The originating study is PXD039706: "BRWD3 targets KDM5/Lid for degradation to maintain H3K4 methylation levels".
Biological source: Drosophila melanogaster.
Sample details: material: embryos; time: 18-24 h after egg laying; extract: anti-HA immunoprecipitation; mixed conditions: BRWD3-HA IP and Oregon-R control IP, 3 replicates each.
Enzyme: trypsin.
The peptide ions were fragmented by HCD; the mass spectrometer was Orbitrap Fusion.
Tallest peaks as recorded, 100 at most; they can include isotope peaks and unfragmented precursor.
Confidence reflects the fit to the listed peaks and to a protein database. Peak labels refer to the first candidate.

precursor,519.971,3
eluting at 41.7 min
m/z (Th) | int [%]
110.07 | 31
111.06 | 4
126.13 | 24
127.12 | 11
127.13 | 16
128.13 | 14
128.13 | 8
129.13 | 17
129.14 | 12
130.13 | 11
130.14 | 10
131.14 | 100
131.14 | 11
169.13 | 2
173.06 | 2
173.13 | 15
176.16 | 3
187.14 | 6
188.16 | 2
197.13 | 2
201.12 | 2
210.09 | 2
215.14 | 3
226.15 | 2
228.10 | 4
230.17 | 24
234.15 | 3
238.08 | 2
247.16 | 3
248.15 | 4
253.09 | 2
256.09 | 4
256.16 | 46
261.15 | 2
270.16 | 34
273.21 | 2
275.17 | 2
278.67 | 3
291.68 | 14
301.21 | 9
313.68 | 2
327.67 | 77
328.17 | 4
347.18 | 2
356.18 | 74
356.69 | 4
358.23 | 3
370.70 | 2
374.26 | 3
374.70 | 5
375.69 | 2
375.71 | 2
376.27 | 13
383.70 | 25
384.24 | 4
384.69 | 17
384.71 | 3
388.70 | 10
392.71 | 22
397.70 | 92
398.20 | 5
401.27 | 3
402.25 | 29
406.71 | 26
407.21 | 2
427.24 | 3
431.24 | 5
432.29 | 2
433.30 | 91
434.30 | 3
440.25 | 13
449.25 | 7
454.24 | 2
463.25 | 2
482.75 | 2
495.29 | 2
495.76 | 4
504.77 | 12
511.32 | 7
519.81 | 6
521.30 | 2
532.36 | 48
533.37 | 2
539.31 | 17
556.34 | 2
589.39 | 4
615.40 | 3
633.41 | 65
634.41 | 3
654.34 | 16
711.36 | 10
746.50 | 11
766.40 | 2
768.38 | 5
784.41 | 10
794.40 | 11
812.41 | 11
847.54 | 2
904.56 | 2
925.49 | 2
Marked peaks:
376.27 y(1) +K[TMT6plex]
433.30 y(2) +G
532.36 y(3) +V
633.41 y(4) +T
746.50 y(5) +I
847.54 y(6) +T
904.56 y(7) +G
301.21 b(1) +[TMT6plex]-A
402.25 b(2) +T
539.31 b(3) +H
270.16 b(3)^2
654.34 b(4) +D
327.67 b(4)^2
711.36 b(5) +G
356.18 b(5)^2
812.41 b(6) +T
406.71 b(6)^2
925.49 b(7) +I
463.25 b(7)^2
615.40 y(4)-18
384.24 b(2)-18
261.15 b(3)-18^2
347.18 b(5)-18^2
794.40 b(6)-18
397.70 b(6)-18^2
454.24 b(7)-18^2
504.77 b(8)-18^2
273.21 a(1)
374.26 a(2)
511.32 a(3)
784.41 a(6)
173.06 internal DG
173.13 internal TV-28
187.14 internal TI-28
197.13 internal TI-18
201.12 internal TV
215.14 internal TI
253.09 internal HD
110.07 H immonium
230.17 whole tag
126.13 reporter
127.12 reporter
127.13 reporter
128.13 reporter
128.13 reporter
129.13 reporter
129.14 reporter
130.13 reporter
130.14 reporter
131.14 reporter
131.14 reporter
328.17 b(4)^2+i
356.69 b(5)^2+i
398.20 b(6)-18^2+i
407.21 b(6)^2+i
434.30 y(2)+i
533.37 y(3)+i
634.41 y(4)+i
Plausible peptides:
1) [TMT6plex]-ATHDGTITVGK[TMT6plex] [99%]
Modifications: a TMT 6/10/11-plex tag on the N-terminus and a TMT 6/10/11-plex tag on K11
Molecular formula: C62[13C]8H118N16[15N]2O21
Calculated monoisotopic mass: 1556.8928 Da
Intensity explained: 80%
Bond coverage: 10 of 10
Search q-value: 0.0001
Neutral mass: 1556.891 Da
Order not fixed by the main ion series: none